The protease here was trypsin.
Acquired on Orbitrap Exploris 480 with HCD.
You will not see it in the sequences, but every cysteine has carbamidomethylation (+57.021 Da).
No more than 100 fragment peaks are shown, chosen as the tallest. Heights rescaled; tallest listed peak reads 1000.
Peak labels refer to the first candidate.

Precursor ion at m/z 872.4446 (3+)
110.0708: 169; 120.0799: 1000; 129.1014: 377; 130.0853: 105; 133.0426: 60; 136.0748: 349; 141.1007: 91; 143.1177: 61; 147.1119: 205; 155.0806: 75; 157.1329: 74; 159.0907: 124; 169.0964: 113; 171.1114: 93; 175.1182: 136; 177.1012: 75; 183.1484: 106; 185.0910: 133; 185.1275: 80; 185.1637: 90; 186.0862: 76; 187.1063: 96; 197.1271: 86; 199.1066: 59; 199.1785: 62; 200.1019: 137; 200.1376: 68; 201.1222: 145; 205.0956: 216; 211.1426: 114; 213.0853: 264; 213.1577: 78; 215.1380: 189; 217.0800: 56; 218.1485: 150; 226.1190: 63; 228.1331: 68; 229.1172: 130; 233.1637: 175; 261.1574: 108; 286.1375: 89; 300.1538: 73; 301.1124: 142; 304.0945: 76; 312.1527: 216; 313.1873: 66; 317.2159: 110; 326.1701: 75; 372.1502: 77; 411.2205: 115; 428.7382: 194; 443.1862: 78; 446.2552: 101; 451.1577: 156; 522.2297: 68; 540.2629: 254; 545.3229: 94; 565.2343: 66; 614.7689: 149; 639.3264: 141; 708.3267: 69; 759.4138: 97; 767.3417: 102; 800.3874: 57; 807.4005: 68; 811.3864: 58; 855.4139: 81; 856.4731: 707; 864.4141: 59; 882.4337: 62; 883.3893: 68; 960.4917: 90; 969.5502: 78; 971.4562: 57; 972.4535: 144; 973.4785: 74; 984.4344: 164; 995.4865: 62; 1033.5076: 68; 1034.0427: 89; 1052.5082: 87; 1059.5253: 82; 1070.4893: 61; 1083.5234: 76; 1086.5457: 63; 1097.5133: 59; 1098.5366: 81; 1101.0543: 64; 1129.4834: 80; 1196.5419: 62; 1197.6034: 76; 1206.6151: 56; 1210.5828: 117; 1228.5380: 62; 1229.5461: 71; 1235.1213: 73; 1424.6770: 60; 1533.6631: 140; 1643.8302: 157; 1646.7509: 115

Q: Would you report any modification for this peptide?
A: No.

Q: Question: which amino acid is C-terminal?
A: Residue: lysine (K).

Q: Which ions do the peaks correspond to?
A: 110.0708 (H immonium); 120.0799 (F immonium); 129.1014 (y1-H2O); 130.0853 (y1-NH3); 136.0748 (Y immonium); 147.1119 (y1); 177.1012 (a2); 200.1376 (y2-H2O); 201.1222 (y2-NH3); 205.0956 (b2); 218.1485 (y2); 300.1538 (int EVA); 304.0945 (int GMD); 312.1527 (int PDV); 317.2159 (y3); 326.1701 (int IPD); 411.2205 (int PDVV); 428.7382 (y8^2+); 446.2552 (y4); 451.1577 (b4); 540.2629 (int PDVVE); 545.3229 (y5); 639.3264 (int PDVVEV); 759.4138 (y7); 767.3417 (b14^2+); 856.4731 (y8); 882.4337 (y16-NH3^2+); 969.5502 (y9); 972.4535 (b9); 1197.6034 (y22-NH3^2+); 1235.1213 (b23^2+); 1533.6631 (b14); 1643.8302 (y15); 1646.7509 (b15)

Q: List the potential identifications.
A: FGMDVTLAHPEGYDLIPDVVEVAK
Match confidence: 99%

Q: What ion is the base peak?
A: m/z 120.0799 is due to F immonium, that is, the immonium ion of phenylalanine.

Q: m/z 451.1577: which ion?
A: The peak at m/z 451.1577 comes from b4, that is, the first 4 residues (FGMD), charge 1+.

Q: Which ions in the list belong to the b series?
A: b2, b4, b9, b14, b15 and b23.